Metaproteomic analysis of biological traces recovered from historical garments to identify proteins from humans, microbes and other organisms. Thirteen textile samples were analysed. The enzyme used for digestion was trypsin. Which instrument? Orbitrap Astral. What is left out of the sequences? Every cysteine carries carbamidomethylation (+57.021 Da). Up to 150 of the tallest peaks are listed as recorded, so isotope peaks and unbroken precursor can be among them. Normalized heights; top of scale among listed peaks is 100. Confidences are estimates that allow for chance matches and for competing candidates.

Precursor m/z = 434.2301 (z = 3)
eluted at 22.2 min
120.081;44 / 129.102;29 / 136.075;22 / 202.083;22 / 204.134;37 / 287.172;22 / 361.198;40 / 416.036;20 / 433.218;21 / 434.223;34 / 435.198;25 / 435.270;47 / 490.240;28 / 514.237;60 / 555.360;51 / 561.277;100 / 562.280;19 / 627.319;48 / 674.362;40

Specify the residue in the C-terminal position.
It is arginine (R).

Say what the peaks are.
361.198: y2+ +WR
490.240: y3+ +E
561.277: y4+ +A
674.362: y5+ +L
514.237: b4+
627.319: b5+ +I
562.280: y4+ 13C

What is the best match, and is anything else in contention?
NRDQILAEWR
Est. probability: 99%

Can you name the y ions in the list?
y2, y3, y4 and y5.

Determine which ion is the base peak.
The signal at m/z 561.277 corresponds to y4+, namely the last 4 residues (AEWR), charge 1+.

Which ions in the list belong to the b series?
b4 and b5.